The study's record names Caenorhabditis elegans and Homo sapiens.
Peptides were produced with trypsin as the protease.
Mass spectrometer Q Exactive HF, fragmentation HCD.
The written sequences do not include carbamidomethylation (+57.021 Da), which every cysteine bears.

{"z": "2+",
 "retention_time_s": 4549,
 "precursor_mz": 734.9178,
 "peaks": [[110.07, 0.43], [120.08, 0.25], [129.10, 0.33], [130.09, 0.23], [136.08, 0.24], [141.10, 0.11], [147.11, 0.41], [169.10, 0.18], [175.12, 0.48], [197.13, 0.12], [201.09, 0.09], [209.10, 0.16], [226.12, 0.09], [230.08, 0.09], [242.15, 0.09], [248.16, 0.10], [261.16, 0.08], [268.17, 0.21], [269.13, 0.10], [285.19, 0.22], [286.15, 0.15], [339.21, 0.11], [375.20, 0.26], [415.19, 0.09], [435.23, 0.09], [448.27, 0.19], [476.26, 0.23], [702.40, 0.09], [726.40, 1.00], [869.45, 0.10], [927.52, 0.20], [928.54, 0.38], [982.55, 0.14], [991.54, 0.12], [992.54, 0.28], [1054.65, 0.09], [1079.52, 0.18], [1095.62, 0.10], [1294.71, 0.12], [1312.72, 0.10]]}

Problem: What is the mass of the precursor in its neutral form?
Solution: Computed: 1467.821 Da. Method: (m/z − 1.00728) × 2.

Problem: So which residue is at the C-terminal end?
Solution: Arginine, R.

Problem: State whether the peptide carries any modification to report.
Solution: No, there is none to report.

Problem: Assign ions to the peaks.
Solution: 175.12 (y1 +R), 1312.72 (y11), 286.15 (b2 +RE), 415.19 (b3 +E), 869.45 (b7), 435.23 (b7 2+), 1095.62 (b9 +II), 1294.71 (b11 +AQ), 269.13 (b2-NH3), 726.40 (precursor-NH3 2+)

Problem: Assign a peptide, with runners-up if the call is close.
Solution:
#1 REELQNVIIAQR - secure, 99%

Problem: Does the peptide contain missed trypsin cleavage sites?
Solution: The chain stayed uncut after R1, which makes 1.

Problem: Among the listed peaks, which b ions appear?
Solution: b2, b3, b7, b9 and b11.

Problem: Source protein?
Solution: Large ribosomal subunit protein eL36 (rpl-36, P49181, Caenorhabditis elegans), residues 89 to 100.